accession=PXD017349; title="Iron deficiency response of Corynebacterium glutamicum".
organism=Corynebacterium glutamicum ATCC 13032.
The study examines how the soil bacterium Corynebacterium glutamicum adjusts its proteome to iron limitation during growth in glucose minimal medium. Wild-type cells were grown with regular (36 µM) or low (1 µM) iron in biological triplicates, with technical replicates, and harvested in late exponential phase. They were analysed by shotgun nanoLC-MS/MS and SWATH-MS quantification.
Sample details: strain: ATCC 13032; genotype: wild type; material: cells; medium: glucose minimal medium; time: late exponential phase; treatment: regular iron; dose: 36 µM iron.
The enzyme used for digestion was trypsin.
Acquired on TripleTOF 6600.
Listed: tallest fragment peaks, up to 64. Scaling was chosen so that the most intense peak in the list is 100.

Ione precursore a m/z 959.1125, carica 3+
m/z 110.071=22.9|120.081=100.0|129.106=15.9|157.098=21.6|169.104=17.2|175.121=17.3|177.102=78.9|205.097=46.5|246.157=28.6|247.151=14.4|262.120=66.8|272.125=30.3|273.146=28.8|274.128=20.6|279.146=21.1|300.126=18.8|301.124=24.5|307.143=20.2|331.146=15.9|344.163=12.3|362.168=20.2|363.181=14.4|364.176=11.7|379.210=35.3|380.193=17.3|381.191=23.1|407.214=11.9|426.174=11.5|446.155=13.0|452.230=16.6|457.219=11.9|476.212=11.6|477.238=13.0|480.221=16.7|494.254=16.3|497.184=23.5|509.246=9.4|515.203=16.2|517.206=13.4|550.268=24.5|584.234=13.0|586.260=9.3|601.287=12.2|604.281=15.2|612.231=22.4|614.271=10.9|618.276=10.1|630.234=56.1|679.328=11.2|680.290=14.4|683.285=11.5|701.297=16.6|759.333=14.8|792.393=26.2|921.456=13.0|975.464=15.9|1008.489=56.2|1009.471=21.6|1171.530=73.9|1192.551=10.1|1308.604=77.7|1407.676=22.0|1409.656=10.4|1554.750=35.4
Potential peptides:
1. GFGFIAPSDGSADVFVHYSEIEGNGFR, probability 0.99
Modifications: none | Explained intensity: 49% | Cleavages seen: 14 of 26 | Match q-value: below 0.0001 | Protein match: Probable cold shock protein A (Cgl0308, Q8NTJ9) | Protein's organism: Corynebacterium glutamicum | Residues whose order the peaks leave open: F4-V14, G23-N24, G25-F26
Assigned peaks: 110.07: imm. H, 120.08: imm. F, 175.12: y1, 177.10: a2, 205.10: b2, 262.12: b3, 379.21: y3, 452.23: y8-H2O++, 517.21: internal-HYSE, 550.27: y5, 679.33: y6, 792.39: y7, 921.46: y8, 1008.49: y9, 1171.53: y10, 1308.60: y11, 1407.68: y12, 1409.66: y26++, 1554.75: y13